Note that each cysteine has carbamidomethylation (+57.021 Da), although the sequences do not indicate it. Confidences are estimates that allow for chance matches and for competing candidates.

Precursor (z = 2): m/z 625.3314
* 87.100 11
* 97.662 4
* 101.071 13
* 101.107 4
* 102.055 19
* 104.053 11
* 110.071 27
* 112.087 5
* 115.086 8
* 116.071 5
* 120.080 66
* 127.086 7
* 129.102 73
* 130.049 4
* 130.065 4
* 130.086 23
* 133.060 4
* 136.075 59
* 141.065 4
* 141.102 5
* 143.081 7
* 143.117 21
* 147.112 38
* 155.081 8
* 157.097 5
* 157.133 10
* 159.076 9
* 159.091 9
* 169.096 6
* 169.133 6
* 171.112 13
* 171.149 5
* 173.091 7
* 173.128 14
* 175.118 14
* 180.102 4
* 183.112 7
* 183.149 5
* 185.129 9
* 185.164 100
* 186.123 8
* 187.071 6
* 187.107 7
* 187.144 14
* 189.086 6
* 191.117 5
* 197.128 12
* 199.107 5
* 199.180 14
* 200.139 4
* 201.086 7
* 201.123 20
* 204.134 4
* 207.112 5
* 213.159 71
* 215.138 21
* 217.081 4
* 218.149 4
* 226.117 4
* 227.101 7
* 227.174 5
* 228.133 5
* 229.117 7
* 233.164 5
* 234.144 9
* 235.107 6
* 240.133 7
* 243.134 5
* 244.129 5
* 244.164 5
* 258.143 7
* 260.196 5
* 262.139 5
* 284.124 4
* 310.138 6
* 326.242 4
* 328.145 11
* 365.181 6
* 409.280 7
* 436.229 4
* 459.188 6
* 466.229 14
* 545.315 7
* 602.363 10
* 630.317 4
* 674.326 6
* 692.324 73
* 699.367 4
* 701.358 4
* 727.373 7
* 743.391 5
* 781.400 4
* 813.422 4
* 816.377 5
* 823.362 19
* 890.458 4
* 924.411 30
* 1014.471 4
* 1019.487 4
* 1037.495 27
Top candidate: VIITMPETMSK
Certainty: firm, 99%
Lower-ranked matches: n/a
Theoretical neutral mass: 1248.6458 Da; Bond coverage: 8 of 10; Measured neutral mass: 1248.648 Da; Order not shown by the fragments: V1-I2, P6-E7
Annotated peaks: 101.11 K immonium | 102.06 E immonium | 104.05 M immonium | 129.10 y1-H2O | 130.09 y1-NH3 | 147.11 y1 | 185.16 a2 | 213.16 b2 | 234.14 y2 | 326.24 b3 | 365.18 y3 | 409.28 b4-H2O | 459.19 internal-TMPE | 466.23 y4 | 692.32 y6 | 823.36 y7 | 924.41 y8 | 1019.49 y9-H2O | 1037.50 y9

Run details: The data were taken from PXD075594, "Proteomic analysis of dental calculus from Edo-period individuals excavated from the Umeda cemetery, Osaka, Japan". Sample details: organism: Homo sapiens; material: dental calculus (archaeological). The peptides result from digestion with trypsin. Which instrument and fragmentation? Q Exactive Plus and HCD.